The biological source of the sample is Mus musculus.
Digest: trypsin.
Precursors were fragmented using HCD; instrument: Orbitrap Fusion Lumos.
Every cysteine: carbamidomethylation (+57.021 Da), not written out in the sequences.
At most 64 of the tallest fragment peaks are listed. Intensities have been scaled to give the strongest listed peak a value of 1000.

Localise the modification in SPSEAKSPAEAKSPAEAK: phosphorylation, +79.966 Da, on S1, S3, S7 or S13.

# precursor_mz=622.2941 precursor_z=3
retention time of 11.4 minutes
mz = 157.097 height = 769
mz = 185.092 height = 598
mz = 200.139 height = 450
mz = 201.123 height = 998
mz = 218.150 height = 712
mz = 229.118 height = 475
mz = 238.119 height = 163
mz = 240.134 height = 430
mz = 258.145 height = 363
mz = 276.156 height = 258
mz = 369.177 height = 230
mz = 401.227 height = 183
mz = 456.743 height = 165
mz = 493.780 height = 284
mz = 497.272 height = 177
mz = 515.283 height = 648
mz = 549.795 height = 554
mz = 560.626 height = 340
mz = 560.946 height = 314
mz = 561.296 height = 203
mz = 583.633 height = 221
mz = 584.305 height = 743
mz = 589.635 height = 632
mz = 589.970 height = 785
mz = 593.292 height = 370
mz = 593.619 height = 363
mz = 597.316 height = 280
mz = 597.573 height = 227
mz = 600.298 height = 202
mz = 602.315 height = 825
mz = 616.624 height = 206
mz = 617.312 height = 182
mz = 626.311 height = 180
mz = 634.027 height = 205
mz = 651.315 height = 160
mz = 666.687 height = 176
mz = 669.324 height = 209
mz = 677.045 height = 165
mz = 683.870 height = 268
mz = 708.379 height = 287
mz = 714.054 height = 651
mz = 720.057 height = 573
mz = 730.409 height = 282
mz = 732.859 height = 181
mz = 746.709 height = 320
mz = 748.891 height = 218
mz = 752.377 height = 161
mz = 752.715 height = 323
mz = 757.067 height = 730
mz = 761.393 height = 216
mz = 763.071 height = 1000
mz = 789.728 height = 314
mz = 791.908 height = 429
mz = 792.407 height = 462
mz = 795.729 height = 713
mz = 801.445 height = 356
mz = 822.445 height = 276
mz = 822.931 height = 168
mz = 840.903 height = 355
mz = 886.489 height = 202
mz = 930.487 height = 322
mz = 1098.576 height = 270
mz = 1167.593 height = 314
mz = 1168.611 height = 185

When tested against b6 at 600.298 and y14²⁺ at 732.859, the placement at S7 holds and the placement at S3 does not. Compatible with b2 at 185.092, b6 at 600.298 and y16²⁺ at 840.903: S7. Not compatible: S1. There is a fit between y11²⁺ at 549.795, y6 at 602.315 and y8 at 801.445 and S7, and none between y11²⁺ at 549.795, y6 at 602.315 and y8 at 801.445 and S13. S7 is the site: SPSEAKS(+79.97)PAEAKSPAEAK.

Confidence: 99%
Matched peaks: 218.150 (y2); 515.283 (y5); 258.145 (y5²⁺); 602.315 (y6); 730.409 (y7); 801.445 (y8); 401.227 (y8²⁺); 930.487 (y9); 1098.576 (y11); 549.795 (y11²⁺); 732.859 (y14²⁺); 840.903 (y16²⁺); 185.092 (b2); 600.298 (b6); 200.139 (y2-H2O); 201.123 (y2-NH3); 497.272 (y5-H2O); 584.305 (y6-H2O); 456.743 (y9-H2O²⁺); 1167.593 (y12-H3PO4); 683.870 (y14-H3PO4²⁺); 791.908 (y16-H3PO4²⁺); 669.324 (b7-H3PO4); 157.097 (a2); 589.635 (p-H3PO4³⁺); 616.624 (p-NH3³⁺); 369.177 (internal PAEA); 589.970 (p-H3PO4³⁺ M+1); 792.407 (y16-H3PO4²⁺ M+1)